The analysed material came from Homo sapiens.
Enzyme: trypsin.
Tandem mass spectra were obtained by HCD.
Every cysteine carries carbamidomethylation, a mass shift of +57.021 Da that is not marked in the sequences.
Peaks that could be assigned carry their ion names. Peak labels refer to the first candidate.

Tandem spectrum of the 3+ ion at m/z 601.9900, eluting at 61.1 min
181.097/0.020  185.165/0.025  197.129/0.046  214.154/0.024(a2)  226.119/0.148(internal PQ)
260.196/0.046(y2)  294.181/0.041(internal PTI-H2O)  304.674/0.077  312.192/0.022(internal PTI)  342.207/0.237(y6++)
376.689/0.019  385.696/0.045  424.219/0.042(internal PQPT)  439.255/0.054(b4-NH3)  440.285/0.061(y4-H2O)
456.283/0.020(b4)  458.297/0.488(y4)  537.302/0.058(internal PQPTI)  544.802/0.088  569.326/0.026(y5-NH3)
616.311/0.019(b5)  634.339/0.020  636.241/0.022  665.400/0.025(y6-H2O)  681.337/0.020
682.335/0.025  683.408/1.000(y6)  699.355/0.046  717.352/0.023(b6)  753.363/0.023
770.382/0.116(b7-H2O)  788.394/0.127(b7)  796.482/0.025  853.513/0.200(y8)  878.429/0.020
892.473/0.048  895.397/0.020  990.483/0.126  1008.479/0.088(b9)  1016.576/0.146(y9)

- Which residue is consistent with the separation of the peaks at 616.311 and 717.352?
  The separation is 101.041, consistent with threonine (T) at residue mass 101.048.

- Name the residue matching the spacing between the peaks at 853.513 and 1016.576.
  The gap is 163.063, which matches tyrosine (Y), residue mass 163.063.

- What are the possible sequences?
  1. QILTCTAYGIPQPTIK (0.90)

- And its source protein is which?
  Vascular endothelial growth factor receptor 1 (FLT1, P17948), residues 450 to 465.

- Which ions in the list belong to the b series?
  b4, b5, b6, b7 and b9.

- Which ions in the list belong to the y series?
  y2, y4, y6, y8 and y9.